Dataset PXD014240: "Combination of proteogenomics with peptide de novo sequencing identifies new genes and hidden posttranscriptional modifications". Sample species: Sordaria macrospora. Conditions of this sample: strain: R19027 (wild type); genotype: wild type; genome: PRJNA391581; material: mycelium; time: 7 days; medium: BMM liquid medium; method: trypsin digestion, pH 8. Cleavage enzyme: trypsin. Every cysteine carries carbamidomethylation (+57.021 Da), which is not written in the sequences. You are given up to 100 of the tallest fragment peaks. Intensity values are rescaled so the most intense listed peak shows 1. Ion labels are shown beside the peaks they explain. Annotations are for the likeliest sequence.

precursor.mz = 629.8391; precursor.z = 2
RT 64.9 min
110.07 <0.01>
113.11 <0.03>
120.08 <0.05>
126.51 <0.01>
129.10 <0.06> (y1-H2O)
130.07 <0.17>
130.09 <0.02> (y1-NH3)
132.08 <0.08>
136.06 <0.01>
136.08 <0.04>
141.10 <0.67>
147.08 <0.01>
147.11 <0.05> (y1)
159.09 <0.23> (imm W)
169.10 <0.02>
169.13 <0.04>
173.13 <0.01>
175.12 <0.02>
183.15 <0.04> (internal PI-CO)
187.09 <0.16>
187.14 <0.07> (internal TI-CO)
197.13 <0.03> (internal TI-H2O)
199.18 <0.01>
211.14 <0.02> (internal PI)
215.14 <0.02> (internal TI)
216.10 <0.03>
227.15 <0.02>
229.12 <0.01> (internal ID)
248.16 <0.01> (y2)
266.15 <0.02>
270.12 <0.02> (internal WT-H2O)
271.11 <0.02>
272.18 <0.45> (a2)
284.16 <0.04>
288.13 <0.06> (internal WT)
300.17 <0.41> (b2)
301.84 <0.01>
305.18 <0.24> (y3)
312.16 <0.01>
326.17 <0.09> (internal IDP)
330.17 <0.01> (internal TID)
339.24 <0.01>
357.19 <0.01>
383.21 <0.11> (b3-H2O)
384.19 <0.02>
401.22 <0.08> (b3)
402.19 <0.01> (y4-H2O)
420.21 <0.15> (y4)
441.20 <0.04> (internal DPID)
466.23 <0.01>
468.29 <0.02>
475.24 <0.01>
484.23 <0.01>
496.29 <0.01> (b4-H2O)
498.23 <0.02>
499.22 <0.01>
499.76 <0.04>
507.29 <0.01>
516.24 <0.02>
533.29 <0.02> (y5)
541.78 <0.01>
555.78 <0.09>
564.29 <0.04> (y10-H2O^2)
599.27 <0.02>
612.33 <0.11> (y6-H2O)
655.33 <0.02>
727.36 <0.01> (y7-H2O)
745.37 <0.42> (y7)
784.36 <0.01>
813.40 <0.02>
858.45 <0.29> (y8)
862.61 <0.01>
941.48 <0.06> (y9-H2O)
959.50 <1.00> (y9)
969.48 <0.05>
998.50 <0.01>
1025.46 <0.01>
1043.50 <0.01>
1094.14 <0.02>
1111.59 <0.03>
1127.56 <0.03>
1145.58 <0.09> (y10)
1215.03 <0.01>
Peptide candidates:
- IWTIDPIDGTK: 99%
PTMs: none; Molecular formula: C58H91N13O18; Explained intensity: 67%; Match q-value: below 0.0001; From protein: 3'(2'),5'-bisphosphate nucleotidase (SMACR_00652, A0A8S8ZY43); Residues: 209-219; Order taken from the database: D5-P6